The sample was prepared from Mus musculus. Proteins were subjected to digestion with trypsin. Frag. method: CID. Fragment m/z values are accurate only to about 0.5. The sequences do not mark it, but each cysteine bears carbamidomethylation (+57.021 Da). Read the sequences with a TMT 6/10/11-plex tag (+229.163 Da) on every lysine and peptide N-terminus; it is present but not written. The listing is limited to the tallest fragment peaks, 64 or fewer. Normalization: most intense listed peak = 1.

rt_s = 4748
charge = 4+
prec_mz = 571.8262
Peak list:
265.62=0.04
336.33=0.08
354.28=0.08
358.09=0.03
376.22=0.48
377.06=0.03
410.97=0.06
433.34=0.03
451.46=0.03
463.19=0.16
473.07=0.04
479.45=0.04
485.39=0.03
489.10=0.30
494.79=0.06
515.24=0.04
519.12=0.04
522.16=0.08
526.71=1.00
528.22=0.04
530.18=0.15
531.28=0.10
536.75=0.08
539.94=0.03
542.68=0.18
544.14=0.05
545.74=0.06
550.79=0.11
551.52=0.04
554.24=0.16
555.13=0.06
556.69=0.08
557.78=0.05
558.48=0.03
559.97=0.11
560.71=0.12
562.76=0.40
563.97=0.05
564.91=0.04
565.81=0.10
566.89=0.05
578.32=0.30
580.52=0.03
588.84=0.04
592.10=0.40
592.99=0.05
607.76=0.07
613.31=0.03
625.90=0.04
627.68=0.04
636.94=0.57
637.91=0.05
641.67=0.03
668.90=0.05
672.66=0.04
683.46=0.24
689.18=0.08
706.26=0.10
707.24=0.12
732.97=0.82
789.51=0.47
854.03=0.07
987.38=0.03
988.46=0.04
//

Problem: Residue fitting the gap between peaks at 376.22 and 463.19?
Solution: A difference of 86.97 is observed; it matches serine (S), residue mass 87.03.

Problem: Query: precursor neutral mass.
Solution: 2283.276 Da. Working: subtract the proton mass 1.00728 from the m/z, then multiply by 4.

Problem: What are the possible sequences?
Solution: KVAQYMADVLEDSK, probability 0.99

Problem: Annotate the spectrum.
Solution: y4++ (354.28), y1 (376.22), y1 13C (377.06), y2 (463.19), y3 (578.32), b7++ (625.90), b8++ (683.46), y4-H2O (689.18), y4 (707.24), b9++ (732.97), b10++ (789.51), b11++ (854.03)

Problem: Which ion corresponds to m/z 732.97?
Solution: That peak, m/z 732.97, is b9++: the first 9 residues (KVAQYMADV), charge 2+.

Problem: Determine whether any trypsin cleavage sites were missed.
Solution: Uncut after K1; total 1.